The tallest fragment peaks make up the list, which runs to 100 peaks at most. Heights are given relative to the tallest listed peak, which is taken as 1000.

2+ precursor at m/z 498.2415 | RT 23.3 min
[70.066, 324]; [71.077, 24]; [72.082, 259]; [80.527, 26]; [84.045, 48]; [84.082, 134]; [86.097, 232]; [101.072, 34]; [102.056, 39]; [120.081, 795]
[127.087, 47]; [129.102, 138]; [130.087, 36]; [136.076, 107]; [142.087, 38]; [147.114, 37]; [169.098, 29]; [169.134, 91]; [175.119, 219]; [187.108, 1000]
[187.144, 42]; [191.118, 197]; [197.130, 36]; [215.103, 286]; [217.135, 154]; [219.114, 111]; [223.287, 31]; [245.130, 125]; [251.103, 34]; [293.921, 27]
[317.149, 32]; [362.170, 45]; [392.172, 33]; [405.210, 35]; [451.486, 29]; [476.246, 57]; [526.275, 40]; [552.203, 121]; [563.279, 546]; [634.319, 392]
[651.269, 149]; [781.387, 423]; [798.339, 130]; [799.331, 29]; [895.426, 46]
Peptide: DVFASATER
Match confidence: 0.99
Mods: none; Molecular formula: C42H66N12O16; Monoisotopic mass: 994.4720 Da; Error: -3.5 ppm; Intensity explained: 65%; Backbone bonds with an ion: 6 of 8; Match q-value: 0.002; Precursor neutral mass: 994.468 Da; Stretches of unproven order: D1-V2, T7-E8
Peaks accounted for: {"72.082": "immonium V", "84.045": "immonium E-H2O", "102.056": "immonium E", "120.081": "immonium F", "175.119": "y_1+", "187.108": "a_2+", "191.118": "internal FA-CO", "215.103": "b_2+", "219.114": "internal FA", "362.170": "b_3+", "405.210": "y_3+", "476.246": "y_4+", "563.279": "y_5+", "634.319": "y_6+", "781.387": "y_7+"}

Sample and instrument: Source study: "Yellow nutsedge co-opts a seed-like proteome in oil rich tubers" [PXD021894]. Recorded for this sample: organism: Cyperus esculentus var. sativus. Digested with trypsin. Spectra were recorded on Q Exactive HF using HCD fragmentation.